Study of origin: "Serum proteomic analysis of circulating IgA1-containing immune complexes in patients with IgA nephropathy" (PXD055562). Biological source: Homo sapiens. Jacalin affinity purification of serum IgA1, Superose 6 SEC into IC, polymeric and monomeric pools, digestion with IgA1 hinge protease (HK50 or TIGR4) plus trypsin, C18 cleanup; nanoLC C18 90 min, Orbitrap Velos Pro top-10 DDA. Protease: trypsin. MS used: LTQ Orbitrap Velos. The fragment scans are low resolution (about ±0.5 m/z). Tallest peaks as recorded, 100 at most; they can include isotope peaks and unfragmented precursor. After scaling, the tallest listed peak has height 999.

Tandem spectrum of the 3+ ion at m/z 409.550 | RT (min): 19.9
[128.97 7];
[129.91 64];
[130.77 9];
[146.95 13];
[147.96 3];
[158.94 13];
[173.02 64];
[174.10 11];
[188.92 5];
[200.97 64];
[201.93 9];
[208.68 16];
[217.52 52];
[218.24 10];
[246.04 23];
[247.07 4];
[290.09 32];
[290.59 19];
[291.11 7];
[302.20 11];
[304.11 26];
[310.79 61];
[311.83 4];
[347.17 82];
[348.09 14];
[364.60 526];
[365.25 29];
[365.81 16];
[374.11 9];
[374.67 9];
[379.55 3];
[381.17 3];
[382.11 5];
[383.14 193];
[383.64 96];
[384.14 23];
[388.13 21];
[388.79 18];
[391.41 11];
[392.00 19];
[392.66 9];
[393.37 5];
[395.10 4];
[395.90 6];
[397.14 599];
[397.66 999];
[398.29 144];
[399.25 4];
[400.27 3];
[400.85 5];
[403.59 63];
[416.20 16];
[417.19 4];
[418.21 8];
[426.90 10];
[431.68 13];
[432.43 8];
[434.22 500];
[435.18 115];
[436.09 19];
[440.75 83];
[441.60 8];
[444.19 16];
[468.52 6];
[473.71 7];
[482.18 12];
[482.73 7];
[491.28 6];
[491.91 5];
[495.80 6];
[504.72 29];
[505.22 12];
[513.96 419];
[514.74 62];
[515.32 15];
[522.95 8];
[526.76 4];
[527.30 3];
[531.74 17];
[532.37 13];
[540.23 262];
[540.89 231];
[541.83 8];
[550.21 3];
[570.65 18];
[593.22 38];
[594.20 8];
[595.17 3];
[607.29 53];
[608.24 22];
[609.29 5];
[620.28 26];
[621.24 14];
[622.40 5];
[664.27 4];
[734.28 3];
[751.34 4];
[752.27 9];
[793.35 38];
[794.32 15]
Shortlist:
#1 SLKDYWSTVK: very high, 99%
Modifications: none | Matched intensity: 56% | Bonds covered: 6 of 9 | Source protein: Apolipoprotein C-III (APOC3, P02656) | Protein positions: 69-78 | Peptide ends: one end was not made by the enzyme
Marked peaks: 173.02 = a2, 200.97 = b2, 217.52 = y4²⁺, 246.04 = y2, 304.11 = b5²⁺, 310.79 = y5²⁺, 347.17 = y3, 383.14 = y6-H2O²⁺, 388.13 = b6-H2O²⁺, 397.66 = b6²⁺, 403.59 = parent-H2O³⁺, 434.22 = y4, 435.18 = y4+i, 440.75 = b7²⁺ or y7-H2O²⁺, 504.72 = y8-H2O²⁺, 513.96 = y8²⁺, 540.89 = b9²⁺, 607.29 = b5, 608.24 = b5+i, 620.28 = y5, 793.35 = b6, 794.32 = b6+i